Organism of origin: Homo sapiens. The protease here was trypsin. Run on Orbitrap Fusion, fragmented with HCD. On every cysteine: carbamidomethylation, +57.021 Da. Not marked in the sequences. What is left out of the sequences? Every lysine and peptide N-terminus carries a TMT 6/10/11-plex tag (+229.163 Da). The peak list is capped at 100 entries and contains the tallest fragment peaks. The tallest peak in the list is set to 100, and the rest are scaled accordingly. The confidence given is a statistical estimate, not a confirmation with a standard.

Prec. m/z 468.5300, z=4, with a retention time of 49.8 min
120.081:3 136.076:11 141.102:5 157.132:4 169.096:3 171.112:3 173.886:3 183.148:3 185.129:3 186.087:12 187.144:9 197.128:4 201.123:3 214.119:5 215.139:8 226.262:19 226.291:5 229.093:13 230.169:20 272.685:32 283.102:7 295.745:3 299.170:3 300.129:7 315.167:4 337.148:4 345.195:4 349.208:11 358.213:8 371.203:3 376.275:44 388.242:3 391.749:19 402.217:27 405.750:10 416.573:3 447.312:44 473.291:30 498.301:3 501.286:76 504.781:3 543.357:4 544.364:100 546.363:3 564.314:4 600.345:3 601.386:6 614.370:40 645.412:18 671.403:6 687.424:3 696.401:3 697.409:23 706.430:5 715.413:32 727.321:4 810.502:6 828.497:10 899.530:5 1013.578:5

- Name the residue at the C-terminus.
  K, that is, lysine.

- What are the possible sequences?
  {"DGVLTLANNVTPAK": "99%"}

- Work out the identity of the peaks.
  141.102 int. PA-CO; 157.132 int. LA-CO; 169.096 int. PA; 185.129 int. LA; 186.087 int. AN; 187.144 int. LT-CO; 197.128 int. LT-H2O; 201.123 int. VT; 214.119 int. NV; 215.139 int. LT; 229.093 int. NN; 230.169 tag ion; 272.685 y3++; 299.170 int. LAN; 300.129 int. ANN; 315.167 int. NVT; 345.195 b1; 376.275 y1; 402.217 b2; 447.312 y2; 473.291 a3; 501.286 b3; 544.364 y3; 614.370 b4; 645.412 y4; 687.424 a5; 697.409 b5-H2O; 715.413 b5; 828.497 b6; 899.530 b7; 1013.578 b8